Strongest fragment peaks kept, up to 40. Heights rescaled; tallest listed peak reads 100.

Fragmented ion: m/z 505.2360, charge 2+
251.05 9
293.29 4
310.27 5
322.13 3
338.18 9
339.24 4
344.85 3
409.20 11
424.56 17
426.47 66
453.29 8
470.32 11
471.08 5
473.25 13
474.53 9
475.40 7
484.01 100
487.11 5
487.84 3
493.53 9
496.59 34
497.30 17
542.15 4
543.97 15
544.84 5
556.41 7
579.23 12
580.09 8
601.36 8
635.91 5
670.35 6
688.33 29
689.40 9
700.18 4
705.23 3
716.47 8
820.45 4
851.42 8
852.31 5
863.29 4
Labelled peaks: 310.27 -> y2 +YK; 473.25 -> y3 +Y; 601.36 -> y4 +K; 688.33 -> y5 +S; 344.85 -> y5^2; 851.42 -> y6 +Y; 426.47 -> y6^2; 322.13 -> b2 +[+43.0058]-DY; 409.20 -> b3 +S; 700.18 -> b5 +KY; 863.29 -> b6 +Y; 670.35 -> y5-H2O; 496.59 -> precursor-H2O^2; 689.40 -> y5 isotope; 852.31 -> y6 isotope
ID: [+43.0058]-DYSKYYK (85%) / something else (15%)
Cleavages seen: 6 of 6
Order not shown by the fragments: none

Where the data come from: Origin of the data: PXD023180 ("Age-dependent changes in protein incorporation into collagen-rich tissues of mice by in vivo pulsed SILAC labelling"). Organism of origin: Mus musculus. Experimental condition: treatment: pulsed SILAC heavy lysine diet. Protein cleavage by trypsin. Spectra were acquired by CID fragmentation. Fragment m/z values are accurate only to about 0.5.